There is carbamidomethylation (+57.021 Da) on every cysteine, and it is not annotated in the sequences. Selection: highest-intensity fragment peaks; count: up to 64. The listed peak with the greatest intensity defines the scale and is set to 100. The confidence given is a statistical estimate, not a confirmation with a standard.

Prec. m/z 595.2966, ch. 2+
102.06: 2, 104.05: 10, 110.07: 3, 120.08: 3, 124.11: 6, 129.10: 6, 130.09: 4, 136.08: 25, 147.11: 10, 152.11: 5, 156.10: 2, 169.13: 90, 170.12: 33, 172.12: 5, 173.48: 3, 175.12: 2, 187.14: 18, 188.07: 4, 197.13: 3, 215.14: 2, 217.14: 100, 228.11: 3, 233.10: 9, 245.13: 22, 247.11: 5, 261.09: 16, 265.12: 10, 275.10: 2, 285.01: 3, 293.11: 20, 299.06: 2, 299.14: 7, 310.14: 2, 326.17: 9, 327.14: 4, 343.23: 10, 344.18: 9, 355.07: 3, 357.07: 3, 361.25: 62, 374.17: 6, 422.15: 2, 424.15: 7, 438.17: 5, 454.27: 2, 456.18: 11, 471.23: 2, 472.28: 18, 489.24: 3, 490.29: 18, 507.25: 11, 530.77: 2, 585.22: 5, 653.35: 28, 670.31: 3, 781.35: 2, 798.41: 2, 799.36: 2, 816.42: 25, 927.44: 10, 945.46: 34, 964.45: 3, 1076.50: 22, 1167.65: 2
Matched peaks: 147.11 -> y1 +K | 361.25 -> y2 +K[hydroxyisobutyryl] | 490.29 -> y3 +E | 653.35 -> y4 +Y | 816.42 -> y5 +Y | 945.46 -> y6 +E | 1076.50 -> y7 +M | 245.13 -> b2 +IM | 374.17 -> b3 +E | 129.10 -> y1-H2O | 130.09 -> y1-NH3 | 343.23 -> y2-H2O | 472.28 -> y3-H2O | 798.41 -> y5-H2O | 927.44 -> y6-H2O | 217.14 -> a2 | 233.10 -> internal ME-CO | 261.09 -> internal ME | 265.12 -> internal EY-CO | 275.10 -> internal EY-H2O | 293.11 -> internal EY | 299.14 -> internal YY-CO | 326.17 -> internal EK[hydroxyisobutyryl]-H2O | 327.14 -> internal YY | 344.18 -> internal EK[hydroxyisobutyryl] | 424.15 -> internal MEY | 438.17 -> internal EYY-H2O | 456.18 -> internal EYY | 489.24 -> internal YEK[hydroxyisobutyryl]-H2O | 507.25 -> internal YEK[hydroxyisobutyryl] | 585.22 -> internal EYYE | 670.31 -> internal YYEK[hydroxyisobutyryl] | 102.06 -> immonium E | 104.05 -> immonium M | 136.08 -> immonium Y
First choice: IMEYYEK[hydroxyisobutyryl]K
Est. probability: 90%
Monoisotopic mass: 1188.5737 Da
Mass error: +4.2 ppm
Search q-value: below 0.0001
Protein match: V-type proton ATPase subunit E 1 (Atp6v1e1, P50518)
Species: Mus musculus
Observed mass: 1188.579 Da
Residues the ladder does not order: none

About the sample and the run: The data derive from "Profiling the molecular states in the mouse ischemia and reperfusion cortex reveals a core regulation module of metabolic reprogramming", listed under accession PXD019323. Organism of origin: Mus musculus. Digestion was done with trypsin. Setup: Q Exactive Plus, HCD.